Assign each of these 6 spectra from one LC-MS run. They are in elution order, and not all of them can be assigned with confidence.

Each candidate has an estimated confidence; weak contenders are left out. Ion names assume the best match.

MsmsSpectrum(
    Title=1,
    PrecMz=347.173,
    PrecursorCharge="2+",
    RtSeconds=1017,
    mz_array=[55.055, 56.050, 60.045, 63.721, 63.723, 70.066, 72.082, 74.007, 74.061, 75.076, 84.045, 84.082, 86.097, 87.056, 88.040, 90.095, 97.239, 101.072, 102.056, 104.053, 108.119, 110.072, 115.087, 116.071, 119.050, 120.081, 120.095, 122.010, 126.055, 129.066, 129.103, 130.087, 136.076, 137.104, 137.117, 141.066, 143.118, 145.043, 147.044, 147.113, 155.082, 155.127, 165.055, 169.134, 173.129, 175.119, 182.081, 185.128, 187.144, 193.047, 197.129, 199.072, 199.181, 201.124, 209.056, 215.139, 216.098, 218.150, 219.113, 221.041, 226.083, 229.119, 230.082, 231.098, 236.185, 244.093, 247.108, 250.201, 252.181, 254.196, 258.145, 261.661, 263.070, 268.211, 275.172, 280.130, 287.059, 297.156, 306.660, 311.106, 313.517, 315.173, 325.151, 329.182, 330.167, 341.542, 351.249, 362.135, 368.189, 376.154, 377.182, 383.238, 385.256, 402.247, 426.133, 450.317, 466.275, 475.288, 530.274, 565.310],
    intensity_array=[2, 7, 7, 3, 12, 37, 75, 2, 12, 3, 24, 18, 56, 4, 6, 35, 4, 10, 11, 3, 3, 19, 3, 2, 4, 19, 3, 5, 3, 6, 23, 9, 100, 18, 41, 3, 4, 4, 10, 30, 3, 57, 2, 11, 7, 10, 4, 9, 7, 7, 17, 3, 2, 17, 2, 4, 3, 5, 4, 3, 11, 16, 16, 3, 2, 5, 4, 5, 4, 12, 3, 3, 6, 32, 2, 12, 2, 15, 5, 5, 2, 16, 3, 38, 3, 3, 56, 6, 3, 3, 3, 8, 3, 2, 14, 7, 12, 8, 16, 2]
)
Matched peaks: nothing assigned
Putative IDs: unassigned

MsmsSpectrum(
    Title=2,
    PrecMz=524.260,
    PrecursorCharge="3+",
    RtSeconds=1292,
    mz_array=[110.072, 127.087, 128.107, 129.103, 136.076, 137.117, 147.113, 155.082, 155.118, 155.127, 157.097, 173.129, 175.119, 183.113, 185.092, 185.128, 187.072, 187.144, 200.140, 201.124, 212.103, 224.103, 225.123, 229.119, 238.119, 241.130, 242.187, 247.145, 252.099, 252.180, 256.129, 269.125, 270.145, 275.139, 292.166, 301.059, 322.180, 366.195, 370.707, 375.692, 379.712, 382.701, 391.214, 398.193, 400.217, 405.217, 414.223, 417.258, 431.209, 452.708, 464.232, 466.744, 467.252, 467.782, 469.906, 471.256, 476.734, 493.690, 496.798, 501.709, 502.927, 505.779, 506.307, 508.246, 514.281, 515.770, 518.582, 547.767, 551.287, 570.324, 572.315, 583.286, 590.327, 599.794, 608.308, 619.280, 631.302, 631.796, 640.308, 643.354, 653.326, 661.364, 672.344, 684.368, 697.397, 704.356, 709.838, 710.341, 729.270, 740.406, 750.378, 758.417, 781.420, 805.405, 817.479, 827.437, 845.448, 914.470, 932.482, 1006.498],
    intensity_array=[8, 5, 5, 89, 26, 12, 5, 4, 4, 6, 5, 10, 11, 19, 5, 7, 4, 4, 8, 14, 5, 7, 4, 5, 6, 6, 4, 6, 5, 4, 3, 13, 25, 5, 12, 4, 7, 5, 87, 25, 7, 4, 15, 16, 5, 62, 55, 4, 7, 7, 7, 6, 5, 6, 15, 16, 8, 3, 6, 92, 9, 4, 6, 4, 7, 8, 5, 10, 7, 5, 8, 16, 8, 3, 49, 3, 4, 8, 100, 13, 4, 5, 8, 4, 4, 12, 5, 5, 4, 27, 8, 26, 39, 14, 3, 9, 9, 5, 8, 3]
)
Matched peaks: y1 = 175.12 | y6++ = 398.19 | y9++ = 547.77 | y10++ = 583.29 | y11++ = 640.31 | y12++ = 704.36 | y12+++ = 469.91 | b2 = 292.17 | b6 = 661.36 | y6-CH4SO++ = 366.20 | y9-CH4SO++ = 515.77 | y10-CH4SO++ = 551.29 | y11-CH4SO++ = 608.31 | y11-H2O++ = 631.30 | y11-NH3++ = 631.80 | b2-NH3 = 275.14 | b6-H2O = 643.35 | b6-H2O++ = 322.18 | p-CH4SO+++ = 502.93 | p-NH3+++ = 518.58 | immonium Y = 136.08
Putative IDs: {"YKNAALDSTEM[Oxidation]RR": 0.85}
Source protein: Importin subunit alpha (Kap-alpha1, O76521) | Location: 9-21

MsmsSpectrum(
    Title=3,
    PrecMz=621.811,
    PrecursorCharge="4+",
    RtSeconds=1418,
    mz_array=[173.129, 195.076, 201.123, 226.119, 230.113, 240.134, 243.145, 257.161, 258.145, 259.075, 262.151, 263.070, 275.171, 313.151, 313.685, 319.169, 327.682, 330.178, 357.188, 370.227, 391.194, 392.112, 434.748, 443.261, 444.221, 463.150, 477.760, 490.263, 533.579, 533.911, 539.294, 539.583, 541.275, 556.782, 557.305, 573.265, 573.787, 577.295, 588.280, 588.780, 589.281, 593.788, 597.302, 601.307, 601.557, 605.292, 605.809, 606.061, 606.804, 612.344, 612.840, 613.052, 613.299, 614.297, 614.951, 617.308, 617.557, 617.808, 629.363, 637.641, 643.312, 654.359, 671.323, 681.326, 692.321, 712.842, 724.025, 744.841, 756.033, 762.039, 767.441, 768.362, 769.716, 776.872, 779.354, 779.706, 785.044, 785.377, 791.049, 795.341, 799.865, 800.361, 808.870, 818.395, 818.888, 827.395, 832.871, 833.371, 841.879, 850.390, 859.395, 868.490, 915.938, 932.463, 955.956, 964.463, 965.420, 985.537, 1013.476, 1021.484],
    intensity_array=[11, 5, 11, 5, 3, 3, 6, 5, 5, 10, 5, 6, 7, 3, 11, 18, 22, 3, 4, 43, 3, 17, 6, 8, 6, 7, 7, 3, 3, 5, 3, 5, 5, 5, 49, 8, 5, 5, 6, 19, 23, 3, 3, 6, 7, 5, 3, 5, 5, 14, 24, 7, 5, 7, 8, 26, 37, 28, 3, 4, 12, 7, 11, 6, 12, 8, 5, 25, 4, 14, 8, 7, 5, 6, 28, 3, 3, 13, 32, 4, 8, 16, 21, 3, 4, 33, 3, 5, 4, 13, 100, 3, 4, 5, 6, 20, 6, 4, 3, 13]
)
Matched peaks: nothing assigned
Putative IDs: no peptide assigned

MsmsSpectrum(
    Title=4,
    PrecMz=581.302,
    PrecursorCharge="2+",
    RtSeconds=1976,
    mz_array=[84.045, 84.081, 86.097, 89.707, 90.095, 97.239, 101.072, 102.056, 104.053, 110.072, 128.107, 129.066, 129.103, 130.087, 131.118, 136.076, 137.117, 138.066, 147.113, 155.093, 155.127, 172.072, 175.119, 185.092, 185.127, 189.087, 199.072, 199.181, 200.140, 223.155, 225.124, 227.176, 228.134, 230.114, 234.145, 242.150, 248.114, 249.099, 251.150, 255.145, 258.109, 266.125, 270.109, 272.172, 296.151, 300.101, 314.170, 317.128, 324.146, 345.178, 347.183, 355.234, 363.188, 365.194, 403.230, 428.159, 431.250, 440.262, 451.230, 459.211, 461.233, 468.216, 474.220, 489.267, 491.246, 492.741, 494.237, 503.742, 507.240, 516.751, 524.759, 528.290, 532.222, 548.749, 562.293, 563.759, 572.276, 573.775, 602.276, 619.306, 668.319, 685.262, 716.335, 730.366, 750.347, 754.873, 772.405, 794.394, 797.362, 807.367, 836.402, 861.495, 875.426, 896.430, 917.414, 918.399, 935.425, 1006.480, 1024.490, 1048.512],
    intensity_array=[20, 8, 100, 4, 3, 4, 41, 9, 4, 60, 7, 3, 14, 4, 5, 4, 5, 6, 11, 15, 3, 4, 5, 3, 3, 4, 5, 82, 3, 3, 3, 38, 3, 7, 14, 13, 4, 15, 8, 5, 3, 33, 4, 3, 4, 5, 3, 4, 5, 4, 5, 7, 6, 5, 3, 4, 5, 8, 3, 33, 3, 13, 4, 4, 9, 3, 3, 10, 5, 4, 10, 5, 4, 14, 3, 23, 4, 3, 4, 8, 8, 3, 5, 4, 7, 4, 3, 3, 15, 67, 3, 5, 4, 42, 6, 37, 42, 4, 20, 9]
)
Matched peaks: nothing assigned
Putative IDs: unidentified
Part of the spectrum fits: HQVEC[Nethylmaleimide]PAPR (2+), giving y1 = 175.12 | b2 = 266.13 | y2 = 272.17 | b3 = 365.19 | y4 = 440.26 | b4 = 494.24 | y5 = 668.32 | y6 = 797.36 | y7 = 896.43 | y8 = 1024.49

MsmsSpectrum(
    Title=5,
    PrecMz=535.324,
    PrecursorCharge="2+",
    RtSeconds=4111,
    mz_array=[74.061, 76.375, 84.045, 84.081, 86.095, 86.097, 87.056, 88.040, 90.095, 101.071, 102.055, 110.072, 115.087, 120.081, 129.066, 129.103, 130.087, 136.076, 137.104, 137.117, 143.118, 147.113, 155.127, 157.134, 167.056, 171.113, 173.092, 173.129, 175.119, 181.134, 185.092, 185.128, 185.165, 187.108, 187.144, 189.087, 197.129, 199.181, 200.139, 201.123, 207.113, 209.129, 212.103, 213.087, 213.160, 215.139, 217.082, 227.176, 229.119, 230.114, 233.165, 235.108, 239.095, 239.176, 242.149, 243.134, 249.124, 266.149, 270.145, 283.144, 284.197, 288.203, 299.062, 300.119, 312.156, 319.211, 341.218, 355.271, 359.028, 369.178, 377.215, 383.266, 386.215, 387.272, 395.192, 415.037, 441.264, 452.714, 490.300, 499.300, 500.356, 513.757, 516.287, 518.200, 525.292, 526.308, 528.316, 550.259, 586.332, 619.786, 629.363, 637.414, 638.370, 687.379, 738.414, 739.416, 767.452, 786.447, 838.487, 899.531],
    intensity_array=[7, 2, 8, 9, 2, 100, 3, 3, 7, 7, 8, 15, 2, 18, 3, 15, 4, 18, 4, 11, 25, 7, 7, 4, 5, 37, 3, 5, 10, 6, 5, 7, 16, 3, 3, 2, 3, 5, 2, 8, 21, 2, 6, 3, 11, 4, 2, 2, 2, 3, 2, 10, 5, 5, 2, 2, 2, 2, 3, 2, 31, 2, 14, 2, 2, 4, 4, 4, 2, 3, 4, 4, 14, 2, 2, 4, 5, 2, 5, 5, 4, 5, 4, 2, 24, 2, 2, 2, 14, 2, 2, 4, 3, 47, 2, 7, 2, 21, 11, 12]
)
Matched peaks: y1 = 175.12 | y3 = 386.22 | y4 = 499.30 | y5 = 586.33 | y6 = 687.38 | y7 = 786.45 | y8 = 899.53 | b2 = 171.11 | b3 = 284.20 | b4 = 383.27 | y8-H2O++ = 441.26 | a2 = 143.12 | a4 = 355.27 | VT-CO internal = 173.13 | VL-CO internal = 185.17 | TS internal = 189.09 | VT internal = 201.12 | PN internal = 212.10 | VL internal = 213.16 | immonium T = 74.06 | immonium L/I = 86.10 | immonium N = 87.06
Putative IDs: {"AVLVTSLPNR": 0.98}
Source protein: RE39008p (Dmel\CG7326, Q9VWP0) | Location: 285-294

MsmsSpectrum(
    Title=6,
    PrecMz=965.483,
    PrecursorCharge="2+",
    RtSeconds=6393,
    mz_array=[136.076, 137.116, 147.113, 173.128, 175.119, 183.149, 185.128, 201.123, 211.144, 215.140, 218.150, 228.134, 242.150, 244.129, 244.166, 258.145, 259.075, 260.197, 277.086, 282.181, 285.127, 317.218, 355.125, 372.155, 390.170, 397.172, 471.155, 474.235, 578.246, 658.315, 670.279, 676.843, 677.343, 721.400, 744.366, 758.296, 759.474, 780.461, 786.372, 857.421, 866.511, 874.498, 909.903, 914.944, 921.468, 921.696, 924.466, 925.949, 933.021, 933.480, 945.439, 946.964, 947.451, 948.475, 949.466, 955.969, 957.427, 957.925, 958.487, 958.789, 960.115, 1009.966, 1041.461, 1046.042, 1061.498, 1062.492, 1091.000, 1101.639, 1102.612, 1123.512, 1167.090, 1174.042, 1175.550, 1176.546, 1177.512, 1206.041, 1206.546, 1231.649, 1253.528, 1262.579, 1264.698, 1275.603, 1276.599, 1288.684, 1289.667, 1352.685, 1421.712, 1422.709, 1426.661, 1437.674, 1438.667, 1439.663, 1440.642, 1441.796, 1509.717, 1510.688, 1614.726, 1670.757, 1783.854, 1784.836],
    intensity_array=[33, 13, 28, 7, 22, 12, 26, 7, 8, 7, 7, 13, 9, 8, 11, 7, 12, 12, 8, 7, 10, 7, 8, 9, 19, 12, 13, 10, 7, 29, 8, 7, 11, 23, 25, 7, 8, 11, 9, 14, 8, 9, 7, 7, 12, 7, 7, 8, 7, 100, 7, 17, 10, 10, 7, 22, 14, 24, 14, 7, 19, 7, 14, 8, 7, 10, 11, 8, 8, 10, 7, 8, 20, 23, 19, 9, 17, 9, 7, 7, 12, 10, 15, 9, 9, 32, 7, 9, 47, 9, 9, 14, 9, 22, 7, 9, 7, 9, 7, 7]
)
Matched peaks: nothing assigned
Putative IDs: not identified

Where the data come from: Sample origin: Drosophila melanogaster. Experimental condition: strain: S2R+; material: cells; silac mix: Hakai knockdown (heavy) vs lacZ control knockdown (light), forward. Proteins were digested with trypsin. Spectra were acquired by HCD fragmentation; the instrument was Q Exactive Plus.